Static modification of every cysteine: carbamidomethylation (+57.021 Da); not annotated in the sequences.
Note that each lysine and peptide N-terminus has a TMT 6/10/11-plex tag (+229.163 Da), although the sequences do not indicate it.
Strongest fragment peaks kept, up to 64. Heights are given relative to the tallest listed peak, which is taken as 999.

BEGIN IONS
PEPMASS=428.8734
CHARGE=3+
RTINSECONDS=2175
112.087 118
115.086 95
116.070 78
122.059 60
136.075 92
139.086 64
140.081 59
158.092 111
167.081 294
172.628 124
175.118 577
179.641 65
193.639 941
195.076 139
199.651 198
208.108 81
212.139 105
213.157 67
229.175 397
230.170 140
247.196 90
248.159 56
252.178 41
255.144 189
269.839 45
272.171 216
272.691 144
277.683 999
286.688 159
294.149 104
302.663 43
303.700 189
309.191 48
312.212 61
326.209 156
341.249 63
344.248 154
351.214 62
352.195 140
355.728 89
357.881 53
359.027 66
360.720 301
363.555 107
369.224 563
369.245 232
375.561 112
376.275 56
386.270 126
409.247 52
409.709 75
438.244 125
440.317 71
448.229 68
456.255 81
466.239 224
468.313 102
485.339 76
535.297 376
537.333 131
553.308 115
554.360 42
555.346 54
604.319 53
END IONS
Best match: RVS[Phospho]PS[Phospho]PPR
ID confidence: secure, 99%
Formula: C46[13C]4H88N15[15N]O19P2; Calculated mass: 1283.5991 Da; Precursor mass error: -0.6 ppm; Intensity explained: 51%; Bonds covered: 5 of 7; Protein: Zinc finger protein 318 (ZNF318, Q5VUA4); Protein positions: 77-84; Neutral mass: 1283.598 Da; Stretches of unproven order: S3-S5
Peak labels: b3-H3PO4++ at 277.683, b1++ at 193.639, y1 at 175.118, y3 at 369.224, y5-H3PO4 at 535.297, y2 at 272.171, y2-NH3 at 255.144, b4-H3PO4++ at 326.209, whole tag at 230.170, y3-NH3 at 352.195, b1 at 386.270, y4-H3PO4 at 438.244, imm. R-NH3 at 112.087, y1-NH3 at 158.092, b2-NH3 at 468.313, b2 at 485.339, b5-H3PO4++ at 409.709, y3-H2O at 351.214, b3-H3PO4 at 554.360

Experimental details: Origin (species): Homo sapiens. Sample details: strain: KKU-100; material: biliary tract cancer cells; extract: IMAC phosphopeptide enrichment. Peptides were generated by digestion with trypsin. For these measurements the instrument was Q Exactive.